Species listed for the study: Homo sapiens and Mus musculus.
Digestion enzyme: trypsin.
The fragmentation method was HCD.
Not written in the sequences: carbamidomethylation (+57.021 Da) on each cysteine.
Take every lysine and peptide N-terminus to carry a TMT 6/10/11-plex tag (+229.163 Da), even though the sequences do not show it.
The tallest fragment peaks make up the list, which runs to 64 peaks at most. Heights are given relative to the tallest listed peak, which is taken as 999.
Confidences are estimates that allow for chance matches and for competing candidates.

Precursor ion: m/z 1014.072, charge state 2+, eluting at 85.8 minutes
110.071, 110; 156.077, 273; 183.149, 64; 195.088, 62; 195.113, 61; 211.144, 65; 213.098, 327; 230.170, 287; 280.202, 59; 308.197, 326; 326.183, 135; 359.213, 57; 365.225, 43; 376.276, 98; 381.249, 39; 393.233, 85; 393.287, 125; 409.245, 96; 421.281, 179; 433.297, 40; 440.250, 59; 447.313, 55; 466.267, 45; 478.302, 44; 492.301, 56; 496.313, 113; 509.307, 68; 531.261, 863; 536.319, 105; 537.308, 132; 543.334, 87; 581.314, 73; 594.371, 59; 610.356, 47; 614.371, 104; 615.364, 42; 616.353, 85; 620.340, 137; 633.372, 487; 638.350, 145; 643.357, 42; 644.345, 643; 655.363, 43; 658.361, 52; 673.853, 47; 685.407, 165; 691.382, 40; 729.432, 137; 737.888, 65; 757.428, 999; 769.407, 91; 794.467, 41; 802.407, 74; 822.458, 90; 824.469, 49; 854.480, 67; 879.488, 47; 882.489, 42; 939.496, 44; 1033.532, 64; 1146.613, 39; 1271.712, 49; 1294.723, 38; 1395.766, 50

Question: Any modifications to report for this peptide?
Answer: No modification to report.

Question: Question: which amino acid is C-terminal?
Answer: Histidine, written H.

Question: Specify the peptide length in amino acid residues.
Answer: Peptide length = 18 residues.

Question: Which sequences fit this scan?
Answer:
* EGDIIPPLTGATPPLIGH [0.99]

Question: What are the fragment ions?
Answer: [(110.07, "imm. H"), (156.08, "y1"), (183.15, "int. IP-CO"), (195.09, "y2-H2O"), (195.11, "int. PP"), (211.14, "int. IP"), (213.10, "y2"), (230.17, "cleaved tag"), (308.20, "int. IPP"), (326.18, "y3"), (359.21, "b1"), (381.25, "int. PLIG"), (409.25, "int. PPLT"), (421.28, "int. IIPP"), (440.25, "int. PLTGA"), (466.27, "int. PPLTG"), (478.30, "int. PPLIG"), (531.26, "b3"), (536.32, "y5"), (616.35, "a4"), (633.37, "y6"), (644.35, "b4"), (729.43, "a5"), (757.43, "b5"), (854.48, "b6")]

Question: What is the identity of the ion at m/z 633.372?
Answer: At m/z 633.372: y6, corresponding to the last 6 residues (PPLIGH), charge 1+.